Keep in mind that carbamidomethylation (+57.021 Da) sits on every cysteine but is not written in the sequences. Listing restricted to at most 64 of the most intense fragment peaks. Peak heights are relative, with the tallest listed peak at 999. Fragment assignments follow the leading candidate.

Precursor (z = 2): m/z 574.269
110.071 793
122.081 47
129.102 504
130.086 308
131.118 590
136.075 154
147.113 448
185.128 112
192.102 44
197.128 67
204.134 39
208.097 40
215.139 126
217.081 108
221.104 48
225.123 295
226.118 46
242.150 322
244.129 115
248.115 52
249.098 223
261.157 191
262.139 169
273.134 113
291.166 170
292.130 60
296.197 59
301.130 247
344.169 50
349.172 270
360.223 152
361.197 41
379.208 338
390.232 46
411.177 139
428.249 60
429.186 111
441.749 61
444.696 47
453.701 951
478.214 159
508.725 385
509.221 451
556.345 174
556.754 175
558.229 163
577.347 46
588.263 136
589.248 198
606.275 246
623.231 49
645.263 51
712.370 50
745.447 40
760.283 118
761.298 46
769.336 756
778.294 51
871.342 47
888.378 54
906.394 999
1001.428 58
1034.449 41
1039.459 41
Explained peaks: y1 at 147.113, y2 at 262.139, y3 at 349.172, y4 at 478.214, y5 at 606.275, y6 at 769.336, y7 at 906.394, y7++ at 453.701, y8 at 1034.449, b2 at 242.150, b3 at 379.208, b8 at 1001.428, y1-H2O at 129.102, y1-NH3 at 130.086, y2-H2O at 244.129, y5-H2O at 588.263, y5-NH3 at 589.248, y7-H2O at 888.378, y7-H2O++ at 444.696, y8-H2O++ at 508.725, y8-NH3++ at 509.221, b2-NH3 at 225.123, b3-H2O at 361.197, internal-ES at 217.081, internal-HY-CO at 273.134, internal-YQ at 292.130, internal-HY at 301.130, internal-QHY at 429.186, internal-HYQE at 558.229, imm(H) at 110.071, imm(Y) at 136.075
Best candidate: LQHYQESDK - 90%
Mods: none
Chemical formula: C49H74N14O18
Calculated mass: 1146.5306 Da
Share of listed intensity explained: 74%
From protein: Mitochondrial carrier homolog 2 (MTCH2, Q9Y6C9)
Residues: 92-100
Neutral mass: 1146.523 Da
Order taken from the database: none

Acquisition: Source species: Homo sapiens. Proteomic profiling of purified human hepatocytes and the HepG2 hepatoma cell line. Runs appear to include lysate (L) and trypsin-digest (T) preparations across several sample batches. Sample conditions: method: Q Exactive, LC-MS/MS. Which fragmentation method? HCD.